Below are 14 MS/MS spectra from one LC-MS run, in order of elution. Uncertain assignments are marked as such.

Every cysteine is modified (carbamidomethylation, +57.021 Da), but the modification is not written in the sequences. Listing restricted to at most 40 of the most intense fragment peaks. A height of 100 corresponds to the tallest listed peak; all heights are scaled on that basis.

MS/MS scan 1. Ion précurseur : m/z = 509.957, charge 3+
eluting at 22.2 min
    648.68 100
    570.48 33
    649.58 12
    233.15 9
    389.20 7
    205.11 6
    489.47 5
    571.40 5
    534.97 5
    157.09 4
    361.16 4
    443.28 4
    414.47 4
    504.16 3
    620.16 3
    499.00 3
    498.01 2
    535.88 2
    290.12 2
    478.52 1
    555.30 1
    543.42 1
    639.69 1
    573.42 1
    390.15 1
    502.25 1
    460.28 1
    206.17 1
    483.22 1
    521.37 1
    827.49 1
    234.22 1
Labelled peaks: y(9) at 827.49, y(9)++ at 414.47, y(12)++ at 570.48, y(13)++ at 620.16, y(14)++ at 648.68, b(2) at 233.15, b(4) at 389.20, b(5) at 460.28, a(2) at 205.11, a(4) at 361.16, p-H2O+++ at 504.16, b(4) M+1 at 390.15
Candidate sequences: {"TMGVAIKPSTVPAAGK": 0.90}
Explained intensity: 75% | Observed mass: 1526.849 Da | Order not fixed by the main ion series: T1-M2, I6-K7, P8-K16

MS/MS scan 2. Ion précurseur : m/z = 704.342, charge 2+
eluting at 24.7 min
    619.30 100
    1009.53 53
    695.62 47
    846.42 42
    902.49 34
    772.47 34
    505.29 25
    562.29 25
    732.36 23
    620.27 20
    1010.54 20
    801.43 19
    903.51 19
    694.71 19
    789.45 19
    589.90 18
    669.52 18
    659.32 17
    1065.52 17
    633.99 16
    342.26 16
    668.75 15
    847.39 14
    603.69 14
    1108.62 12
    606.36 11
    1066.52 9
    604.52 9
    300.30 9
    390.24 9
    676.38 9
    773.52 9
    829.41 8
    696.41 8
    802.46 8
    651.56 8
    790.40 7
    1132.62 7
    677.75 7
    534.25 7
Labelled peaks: y(3) at 390.24, y(4) at 505.29, y(6) at 619.30, y(7) at 732.36, y(8) at 846.42, y(9) at 1009.53, y(10) at 1108.62, b(3) at 300.30, b(6) at 676.38, b(7) at 789.45, b(9) at 903.51, b(11) at 1132.62, b(6)-NH3 at 659.32, b(7)-NH3 at 772.47, a(5) at 534.25, y(5) or b(5) at 562.29, b(8)-NH3 or y(8)-NH3 at 829.41, p-H2O++ at 695.62, y(6) M+1 at 620.27, b(7)-NH3 M+1 at 773.52, b(7) M+1 at 790.40, y(8) M+1 at 847.39, y(9) M+1 at 1010.54
Candidate sequences: {"LGEVYNIGGN(deam)NEK": 0.70, "LGEVYNIGGNN(deam)EK": 0.25}
These differ only in where the modification sits.
Observed mass: 1406.669 Da

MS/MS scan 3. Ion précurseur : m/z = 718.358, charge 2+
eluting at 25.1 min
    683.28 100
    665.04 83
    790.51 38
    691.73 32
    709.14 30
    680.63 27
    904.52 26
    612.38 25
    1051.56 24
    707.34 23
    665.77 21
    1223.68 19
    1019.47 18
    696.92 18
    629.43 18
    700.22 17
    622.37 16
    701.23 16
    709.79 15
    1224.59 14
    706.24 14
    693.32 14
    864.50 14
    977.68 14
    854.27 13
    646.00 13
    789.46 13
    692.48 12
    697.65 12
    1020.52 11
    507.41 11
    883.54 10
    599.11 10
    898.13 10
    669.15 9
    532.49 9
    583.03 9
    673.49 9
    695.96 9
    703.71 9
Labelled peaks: y(5) at 507.41, y(6) at 622.37, y(7) at 693.32, y(8) at 790.51, y(9) at 904.52, y(10) at 1019.47, y(12) at 1223.68, y(12)++ at 612.38, y(13)++ at 669.15, b(5) at 532.49, b(6)-NH3 at 629.43, y(10) M+1 at 1020.52, y(12) M+1 at 1224.59
Candidate sequences: {"VIGFDNPAN(deam)SSVSK": 0.95}
Explained intensity: 29% | Observed mass: 1434.701 Da | Order not fixed by the main ion series: G3-F4, S10-K14

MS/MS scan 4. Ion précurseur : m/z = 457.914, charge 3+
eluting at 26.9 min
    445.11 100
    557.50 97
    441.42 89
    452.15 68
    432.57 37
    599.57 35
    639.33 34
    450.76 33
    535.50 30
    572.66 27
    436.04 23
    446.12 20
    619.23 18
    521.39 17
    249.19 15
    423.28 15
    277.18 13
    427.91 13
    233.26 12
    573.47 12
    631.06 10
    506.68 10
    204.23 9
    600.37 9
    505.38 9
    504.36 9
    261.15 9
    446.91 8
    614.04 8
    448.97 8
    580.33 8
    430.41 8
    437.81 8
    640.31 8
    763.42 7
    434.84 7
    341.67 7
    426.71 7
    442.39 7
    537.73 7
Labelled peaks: none made
Candidate sequences: no confident match
Observed mass: 1370.720 Da

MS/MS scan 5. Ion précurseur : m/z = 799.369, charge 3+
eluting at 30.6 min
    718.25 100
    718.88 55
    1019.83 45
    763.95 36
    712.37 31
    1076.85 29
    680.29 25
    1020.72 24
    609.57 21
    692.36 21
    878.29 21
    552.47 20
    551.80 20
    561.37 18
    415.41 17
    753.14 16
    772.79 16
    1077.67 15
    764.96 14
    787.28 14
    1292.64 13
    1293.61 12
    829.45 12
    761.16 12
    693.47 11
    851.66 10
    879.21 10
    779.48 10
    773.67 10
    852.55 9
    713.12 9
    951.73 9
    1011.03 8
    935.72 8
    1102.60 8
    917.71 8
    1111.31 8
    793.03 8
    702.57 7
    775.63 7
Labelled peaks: y(11)++ at 702.57, y(12)++ at 753.14, y(14)++ at 878.29, y(17)++ at 1019.83, y(18)++ at 1076.85, y(18)+++ at 718.25, b(14)++ at 851.66, b(19)++ at 1111.31, y(17)-H2O++ at 1011.03, p-H2O+++ at 793.03
Candidate sequences: {"IENPADHITWNSWHM(ox)SGVER picked at isotope +1": 0.98}
Explained intensity: 34% | Observed mass: 2395.085 Da (M+1 peak) | Order not fixed by the main ion series: I1-E2, P4-D6, H7-I8, W10-H14, M15-E19

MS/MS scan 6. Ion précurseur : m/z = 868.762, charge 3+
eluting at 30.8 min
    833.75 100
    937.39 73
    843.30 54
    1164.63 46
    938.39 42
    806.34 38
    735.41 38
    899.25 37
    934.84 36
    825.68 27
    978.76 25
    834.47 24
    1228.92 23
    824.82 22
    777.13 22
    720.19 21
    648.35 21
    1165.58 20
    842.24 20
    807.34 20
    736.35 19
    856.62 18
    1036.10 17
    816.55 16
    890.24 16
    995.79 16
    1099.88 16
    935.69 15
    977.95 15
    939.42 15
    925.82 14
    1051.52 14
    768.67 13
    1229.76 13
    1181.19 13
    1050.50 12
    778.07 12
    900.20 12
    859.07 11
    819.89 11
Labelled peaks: y(5) at 648.35, y(6) at 735.41, y(7) at 806.34, y(8) at 937.39, y(9) at 1050.50, y(10) at 1164.63, y(18)++ at 995.79, y(21)++ at 1181.19, b(13)++ at 720.19, b(14)++ at 777.13, b(15)++ at 833.75, b(16)++ at 899.25, b(17)++ at 934.84, b(18)++ at 977.95, b(20)++ at 1099.88, b(22)++ at 1228.92, y(6) M+1 at 736.35, y(7) M+1 at 807.34, y(8) M+1 at 938.39, y(10) M+1 at 1165.58
Candidate sequences: {"IKQENPDTLQSALNIMASDQEEK picked at isotope +2": 0.95}
Explained intensity: 63% | Observed mass: 2603.264 Da (M+2 peak) | Order not fixed by the main ion series: I1-K2, Q3-N5, P6-L13, D19-Q20

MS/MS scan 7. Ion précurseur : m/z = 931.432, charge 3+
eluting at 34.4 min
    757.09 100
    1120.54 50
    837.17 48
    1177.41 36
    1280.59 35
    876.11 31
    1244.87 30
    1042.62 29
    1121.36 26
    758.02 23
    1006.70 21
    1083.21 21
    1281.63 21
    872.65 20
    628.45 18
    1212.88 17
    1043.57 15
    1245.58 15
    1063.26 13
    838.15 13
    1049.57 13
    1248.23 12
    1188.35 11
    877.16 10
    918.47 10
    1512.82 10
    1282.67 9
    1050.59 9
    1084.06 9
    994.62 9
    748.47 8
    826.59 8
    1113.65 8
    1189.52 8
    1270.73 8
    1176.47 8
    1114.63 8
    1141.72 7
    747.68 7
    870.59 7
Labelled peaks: y(6) at 628.45, y(9) at 870.59, y(11) at 1042.62, y(12) at 1141.72, y(16) at 1512.82, y(16)++ at 757.09, y(17)++ at 837.17, y(18)++ at 872.65, y(20)++ at 994.62, b(7) at 918.47, b(8) at 1049.57, b(9) at 1120.54, b(10) at 1280.59, b(14)++ at 826.59, b(15)++ at 876.11, b(20)++ at 1083.21, b(22)++ at 1188.35, b(23)++ at 1244.87, y(11) M+1 at 1043.57, b(8) M+1 at 1050.59, b(9) M+1 at 1121.36, b(10) M+1 at 1281.63
Candidate sequences: {"DYHFIELMACPGGCVN(deam)GGGQPIISAK": 0.85, "another sequence or form": 0.15}
Explained intensity: 70% | Observed mass: 2791.274 Da | Order not fixed by the main ion series: D1-E6, P11-C14, N16-G17, G18-Q20, P21-I22, S24-K26

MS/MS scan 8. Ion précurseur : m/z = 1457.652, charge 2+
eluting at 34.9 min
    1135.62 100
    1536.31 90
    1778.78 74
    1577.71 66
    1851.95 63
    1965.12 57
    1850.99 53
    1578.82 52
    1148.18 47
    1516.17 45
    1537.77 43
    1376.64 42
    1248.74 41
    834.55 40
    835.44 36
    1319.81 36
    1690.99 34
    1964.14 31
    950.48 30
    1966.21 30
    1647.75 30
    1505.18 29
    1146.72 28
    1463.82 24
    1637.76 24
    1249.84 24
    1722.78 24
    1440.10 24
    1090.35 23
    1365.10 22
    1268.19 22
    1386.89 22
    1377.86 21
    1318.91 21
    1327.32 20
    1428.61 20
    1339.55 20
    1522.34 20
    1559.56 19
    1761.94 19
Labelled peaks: y(7) at 834.55, y(10) at 1135.62, y(11) at 1248.74, y(12) at 1319.81, y(13) at 1376.64, y(14) at 1463.82, y(16) at 1690.99, y(17) at 1850.99, y(18) at 1964.14, b(8) at 950.48, b(13) at 1537.77, b(16) at 1778.78, b(15)-H2O at 1647.75, b(16)-NH3 at 1761.94, a(15) at 1637.76, y(15) or b(14)-NH3 at 1577.71, y(11) M+1 at 1249.84, y(17) M+1 at 1851.95
Candidate sequences: {"WGQADNYDLCLNSGALGEDSCVDIIK picked at isotope +1": 0.90}
Explained intensity: 53% | Observed mass: 2913.289 Da (M+1 peak) | Order not fixed by the main ion series: W1-D8, L11-N12, G17-D19, S20-K26

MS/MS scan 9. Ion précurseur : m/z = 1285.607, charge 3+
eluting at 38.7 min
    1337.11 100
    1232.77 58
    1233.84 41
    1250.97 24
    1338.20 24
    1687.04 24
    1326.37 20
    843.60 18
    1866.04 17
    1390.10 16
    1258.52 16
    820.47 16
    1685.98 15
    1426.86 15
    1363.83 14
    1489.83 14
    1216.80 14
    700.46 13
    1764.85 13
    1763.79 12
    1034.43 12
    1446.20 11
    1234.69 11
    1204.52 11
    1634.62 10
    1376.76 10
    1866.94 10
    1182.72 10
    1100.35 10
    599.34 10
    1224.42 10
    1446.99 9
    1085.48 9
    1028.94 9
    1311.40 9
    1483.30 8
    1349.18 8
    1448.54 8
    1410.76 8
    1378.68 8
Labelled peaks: y(8) at 820.47, y(13) at 1376.76, y(14) at 1489.83, y(16) at 1685.98, y(16)++ at 843.60, y(22)++ at 1216.80, y(26)++ at 1390.10, b(13) at 1204.52, b(27)++ at 1410.76, b(14)-NH3 at 1258.52, b(18)-H2O at 1763.79, b(18)-H2O M+1 at 1764.85
Candidate sequences: {"NASVSQGFVDAGAAFDDEQCVPVLNDLTIDGDTATLK picked at isotope +1": 0.80, "NASVSQGFVDAGAAFDDEQ(deam)CVPVLNDLTIDGDTATLK": 0.05}
A deamidated peptide is hard to tell from a heavier isotope of the unmodified one.
Observed mass: 3853.799 Da (M+1 peak)

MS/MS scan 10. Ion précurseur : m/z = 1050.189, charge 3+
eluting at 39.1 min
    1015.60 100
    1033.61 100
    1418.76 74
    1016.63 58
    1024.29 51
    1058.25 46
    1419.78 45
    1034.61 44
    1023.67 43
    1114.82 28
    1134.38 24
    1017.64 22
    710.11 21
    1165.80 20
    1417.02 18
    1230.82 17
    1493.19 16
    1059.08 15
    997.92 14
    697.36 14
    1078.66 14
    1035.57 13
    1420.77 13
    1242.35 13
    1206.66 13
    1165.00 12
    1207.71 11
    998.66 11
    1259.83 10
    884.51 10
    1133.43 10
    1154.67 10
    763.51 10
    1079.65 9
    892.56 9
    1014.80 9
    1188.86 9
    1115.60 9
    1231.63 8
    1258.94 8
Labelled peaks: y(6) at 763.51, y(7) at 892.56, y(8) at 1078.66, y(9) at 1206.66, y(11) at 1418.76, y(11)++ at 710.11, y(17)++ at 1058.25, y(18)++ at 1114.82, y(19)++ at 1165.00, y(20)++ at 1230.82, b(9) at 1033.61, b(9)-H2O at 1015.60, b(9)-H2O M+1 at 1016.63, b(9) M+1 at 1034.61, y(8) M+1 at 1079.65, y(9) M+1 at 1207.71, y(11) M+1 at 1419.78
Candidate sequences: {"ALFENIMTIPQNQTQPDQWEYQILAR picked at isotope +1": 0.85, "another sequence or form": 0.15}
Explained intensity: 62% | Observed mass: 3147.545 Da (M+1 peak) | Order not fixed by the main ion series: A1-I6, P10-Q15, P16-D17, Y21-R26

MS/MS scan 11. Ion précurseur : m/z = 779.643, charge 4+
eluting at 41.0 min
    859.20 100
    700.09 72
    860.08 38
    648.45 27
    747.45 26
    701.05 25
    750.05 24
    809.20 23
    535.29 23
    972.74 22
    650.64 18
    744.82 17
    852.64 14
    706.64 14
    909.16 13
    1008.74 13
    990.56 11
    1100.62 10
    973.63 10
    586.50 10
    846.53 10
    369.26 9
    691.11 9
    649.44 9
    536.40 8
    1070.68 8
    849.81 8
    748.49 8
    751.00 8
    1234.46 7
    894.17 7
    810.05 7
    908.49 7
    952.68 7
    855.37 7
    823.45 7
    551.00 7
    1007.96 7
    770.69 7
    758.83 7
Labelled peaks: y(4) at 535.29, y(5) at 648.45, y(6) at 747.45, y(7) at 846.53, y(12)++ at 706.64, y(13)++ at 750.05, y(15)++ at 859.20, y(16)++ at 908.49, y(17)++ at 972.74, y(18)++ at 1007.96, b(4) at 369.26, b(13) at 1100.62, b(13)++ at 551.00, b(14)++ at 586.50, b(15)++ at 650.64, b(16)++ at 700.09, b(18)++ at 809.20, b(19)++ at 852.64, b(23)++ at 1070.68, b(26)++ at 1234.46, b(16)-H2O++ at 691.11, b(20)-H2O++ at 894.17, y(5) M+1 at 649.44, y(6) M+1 at 748.49
Candidate sequences: {"VGVIGAGTMGSGIAQVFASTDGYEVVLCDIK picked at isotope +1": 0.90}
Explained intensity: 71% | Observed mass: 3114.543 Da (M+1 peak) | Order not fixed by the main ion series: V1-I4, G5-I13, F17-A18, T20-Y23, C28-K31

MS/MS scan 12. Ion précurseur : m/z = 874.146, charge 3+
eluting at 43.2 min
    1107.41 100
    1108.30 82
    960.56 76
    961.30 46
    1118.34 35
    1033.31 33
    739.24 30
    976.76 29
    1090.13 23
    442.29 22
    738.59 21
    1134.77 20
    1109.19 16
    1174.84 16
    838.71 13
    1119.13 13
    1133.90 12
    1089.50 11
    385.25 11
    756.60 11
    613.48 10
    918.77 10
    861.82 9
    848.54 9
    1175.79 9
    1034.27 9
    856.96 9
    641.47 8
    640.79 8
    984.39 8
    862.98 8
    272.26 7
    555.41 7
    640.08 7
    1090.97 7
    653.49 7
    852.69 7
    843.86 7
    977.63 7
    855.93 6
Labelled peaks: y(2) at 272.26, y(3) at 385.25, y(4) at 442.29, y(5) at 555.41, y(8) at 838.71, y(20)++ at 984.39, b(6) at 653.49, b(21)++ at 1033.31, b(22)++ at 1089.50, b(23)++ at 1118.34, b(24)++ at 1174.84, y(15)-H2O++ at 756.60, b(20)++ or b(9) at 976.76
Candidate sequences: {"GTVTFM(ox)PLLGGFVGADTTAVLLGLPR picked at isotope +1": 0.90}
Explained intensity: 27% | Observed mass: 2619.416 Da (M+1 peak) | Order not fixed by the main ion series: G1-M6, P7-T18, A19-L21, P25-R26

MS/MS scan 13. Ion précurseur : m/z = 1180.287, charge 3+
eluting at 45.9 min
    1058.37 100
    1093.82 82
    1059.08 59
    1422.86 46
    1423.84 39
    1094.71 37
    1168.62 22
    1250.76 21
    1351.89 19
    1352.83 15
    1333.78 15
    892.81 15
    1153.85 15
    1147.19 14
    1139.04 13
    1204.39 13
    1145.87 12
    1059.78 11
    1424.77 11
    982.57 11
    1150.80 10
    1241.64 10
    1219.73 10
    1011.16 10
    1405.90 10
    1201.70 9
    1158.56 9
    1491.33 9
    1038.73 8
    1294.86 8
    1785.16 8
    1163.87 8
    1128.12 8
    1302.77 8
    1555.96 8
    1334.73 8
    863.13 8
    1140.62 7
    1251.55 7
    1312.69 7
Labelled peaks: y(9) at 982.57, y(17)++ at 892.81, y(20)++ at 1058.37, y(21)++ at 1093.82, b(9) at 1038.73, b(12) at 1351.89, b(13) at 1422.86, b(12)-H2O at 1333.78, b(13)-NH3 at 1405.90, b(22)-H2O++ at 1147.19, b(12) M+1 at 1352.83, b(13) M+1 at 1423.84
Candidate sequences: {"QWLEEGPVVLSLAPSFPAGFNAEDPLQVLSGLR picked at isotope +2": 0.40, "QWLEEGPVVLSLAPSFPAGFN(deam)AEDPLQVLSGLR picked at isotope +1": 0.15, "another sequence or form": 0.45}
A deamidated peptide is hard to tell from a heavier isotope of the unmodified one.
Observed mass: 3537.839 Da (M+2 peak)

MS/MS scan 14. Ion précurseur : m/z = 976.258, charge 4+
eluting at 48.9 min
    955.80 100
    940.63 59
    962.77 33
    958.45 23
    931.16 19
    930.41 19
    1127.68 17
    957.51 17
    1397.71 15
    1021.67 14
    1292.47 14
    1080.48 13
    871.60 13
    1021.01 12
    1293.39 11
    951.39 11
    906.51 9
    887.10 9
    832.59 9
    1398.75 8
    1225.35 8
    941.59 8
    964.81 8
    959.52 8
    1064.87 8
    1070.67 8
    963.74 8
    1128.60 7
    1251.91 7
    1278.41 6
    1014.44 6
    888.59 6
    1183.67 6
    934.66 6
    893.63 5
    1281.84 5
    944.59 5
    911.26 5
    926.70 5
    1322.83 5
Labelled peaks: y(9) at 957.51, y(11) at 1127.68, y(14) at 1398.75, y(17)++ at 887.10, y(18)++ at 930.41, y(21)++ at 1080.48, b(10) at 1183.67, b(12) at 1397.71, b(15)++ at 871.60, b(18)++ at 1021.01, y(11) M+1 at 1128.60
Candidate sequences: {"VLFPLLEEEIDVSQESLVSDVCASIGLPLNLVCGGK picked at isotope +2": 0.90}
Explained intensity: 24% | Observed mass: 3901.003 Da (M+2 peak) | Order not fixed by the main ion series: V1-I10, D11-V12, S13-E15, S16-V18, D20-C22, A23-I25, G26-L27, P28-K36

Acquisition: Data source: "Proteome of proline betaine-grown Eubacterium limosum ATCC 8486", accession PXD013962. Biological source: Eubacterium limosum. The sample: strain: ATCC 8486; material: cells; medium: defined medium with 50 mM proline betaine; treatment: growth substrate proline betaine. Proteins were subjected to digestion with trypsin. Recorded on Orbitrap Fusion. MS2 resolution: low (0.5 m/z tolerance).